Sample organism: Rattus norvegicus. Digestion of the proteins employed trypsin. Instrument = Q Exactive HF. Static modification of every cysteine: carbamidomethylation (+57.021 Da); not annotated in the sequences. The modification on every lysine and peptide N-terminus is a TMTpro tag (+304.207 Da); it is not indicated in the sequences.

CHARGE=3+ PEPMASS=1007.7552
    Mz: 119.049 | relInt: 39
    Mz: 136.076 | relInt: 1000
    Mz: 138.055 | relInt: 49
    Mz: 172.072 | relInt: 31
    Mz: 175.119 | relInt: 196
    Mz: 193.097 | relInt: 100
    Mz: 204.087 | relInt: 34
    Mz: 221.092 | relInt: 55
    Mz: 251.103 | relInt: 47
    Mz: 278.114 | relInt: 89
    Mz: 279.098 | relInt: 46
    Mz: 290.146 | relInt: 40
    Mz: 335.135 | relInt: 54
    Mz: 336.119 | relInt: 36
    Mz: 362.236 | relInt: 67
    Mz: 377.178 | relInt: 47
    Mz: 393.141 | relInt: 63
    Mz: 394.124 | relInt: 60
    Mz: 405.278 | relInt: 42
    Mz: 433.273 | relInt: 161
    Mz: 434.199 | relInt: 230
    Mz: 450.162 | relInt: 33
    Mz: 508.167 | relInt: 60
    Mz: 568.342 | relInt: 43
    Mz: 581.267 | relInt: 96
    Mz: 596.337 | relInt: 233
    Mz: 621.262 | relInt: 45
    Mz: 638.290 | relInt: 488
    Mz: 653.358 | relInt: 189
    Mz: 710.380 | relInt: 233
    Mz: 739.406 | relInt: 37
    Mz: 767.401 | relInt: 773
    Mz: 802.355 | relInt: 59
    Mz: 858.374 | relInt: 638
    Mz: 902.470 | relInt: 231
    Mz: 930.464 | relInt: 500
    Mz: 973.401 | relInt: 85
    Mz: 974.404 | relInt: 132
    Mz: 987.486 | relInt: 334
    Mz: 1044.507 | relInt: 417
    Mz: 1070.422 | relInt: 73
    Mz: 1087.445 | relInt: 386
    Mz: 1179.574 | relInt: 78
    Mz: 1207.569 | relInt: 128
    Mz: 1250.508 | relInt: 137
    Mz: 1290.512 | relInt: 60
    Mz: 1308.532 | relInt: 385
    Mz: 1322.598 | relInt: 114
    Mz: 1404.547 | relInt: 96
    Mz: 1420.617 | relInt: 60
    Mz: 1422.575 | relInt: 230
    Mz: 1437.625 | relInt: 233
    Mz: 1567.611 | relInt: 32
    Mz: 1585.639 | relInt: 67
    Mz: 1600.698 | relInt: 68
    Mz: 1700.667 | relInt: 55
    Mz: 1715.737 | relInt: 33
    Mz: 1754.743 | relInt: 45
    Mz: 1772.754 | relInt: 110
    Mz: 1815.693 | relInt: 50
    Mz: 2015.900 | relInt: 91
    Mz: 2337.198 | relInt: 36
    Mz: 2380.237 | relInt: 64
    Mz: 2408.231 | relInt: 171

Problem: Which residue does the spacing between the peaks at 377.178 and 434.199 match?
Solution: Subtraction gives 57.021, which matches the residue mass of glycine (G) (57.021).

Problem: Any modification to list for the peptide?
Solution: None to report.

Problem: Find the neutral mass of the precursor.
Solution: Multiplying (m/z − 1.00728) by 3 gives a neutral mass of 3020.244 Da.

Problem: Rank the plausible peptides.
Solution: GAYGGGYGGYDDYNGYNDGYGFGSDR - 0.99

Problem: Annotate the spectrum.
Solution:
mz,ion
175.12,y1+
290.15,y2+
377.18,y3+
434.20,y4+
581.27,y5+
638.29,y6+
858.37,y8+
973.40,y9+
1087.45,y10+
1250.51,y11+
362.24,b1+
433.27,b2+
596.34,b3+
653.36,b4+
710.38,b5+
767.40,b6+
930.46,b7+
987.49,b8+
1044.51,b9+
1207.57,b10+
1322.60,b11+
1437.63,b12+
1600.70,b13+
621.26,y6-NH3+
1070.42,y10-NH3+
1290.51,y12-NH3+
1404.55,y13-NH3+
1567.61,y14-NH3+
405.28,a2+
568.34,a3+
739.41,a6+
902.47,a7+
1179.57,a10+
172.07,int NG
193.10,int YG-CO
221.09,int YG
251.10,int YD-CO
278.11,int YN
279.10,int YD
335.14,int YNG
336.12,int GYD
393.14,int DYN
394.12,int YDD
450.16,int DYNG
508.17,int DDYN
136.08,imm Y

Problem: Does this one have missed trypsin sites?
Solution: None were missed.

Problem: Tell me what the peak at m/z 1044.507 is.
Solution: The peak at m/z 1044.507 comes from b9+, that is, the first 9 residues (GAYGGGYGG), charge 1+.

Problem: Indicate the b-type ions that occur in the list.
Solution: b1, b2, b3, b4, b5, b6, b7, b8, b9, b10, b11, b12 and b13.

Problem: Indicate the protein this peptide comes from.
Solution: Heterogeneous nuclear ribonucleoprotein H (Hnrnph1, Q8VHV7), residues 234 to 259.